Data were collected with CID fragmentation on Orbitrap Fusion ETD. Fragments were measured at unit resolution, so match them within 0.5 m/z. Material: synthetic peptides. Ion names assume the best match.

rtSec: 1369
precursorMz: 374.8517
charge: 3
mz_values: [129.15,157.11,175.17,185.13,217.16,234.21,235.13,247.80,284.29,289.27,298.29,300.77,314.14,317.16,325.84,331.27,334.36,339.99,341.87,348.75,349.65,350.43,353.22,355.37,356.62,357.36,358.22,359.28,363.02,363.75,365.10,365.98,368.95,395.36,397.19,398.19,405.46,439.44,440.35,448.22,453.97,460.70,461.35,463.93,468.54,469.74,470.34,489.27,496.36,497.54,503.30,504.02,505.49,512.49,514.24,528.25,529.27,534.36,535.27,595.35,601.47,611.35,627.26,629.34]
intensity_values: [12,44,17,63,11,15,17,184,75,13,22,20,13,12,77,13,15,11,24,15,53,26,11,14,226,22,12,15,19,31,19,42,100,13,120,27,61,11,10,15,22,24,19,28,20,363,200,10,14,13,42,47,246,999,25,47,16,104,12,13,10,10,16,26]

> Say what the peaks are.
mz,ion
397.19,y3
528.25,y4
463.93,y7 2+
512.49,y8 2+
298.29,b5 2+
363.75,b6 2+
368.95,prec-H2O 3+
398.19,y3 M+1
529.27,y4 M+1

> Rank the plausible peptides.
1. VPHNFMYSK, 99%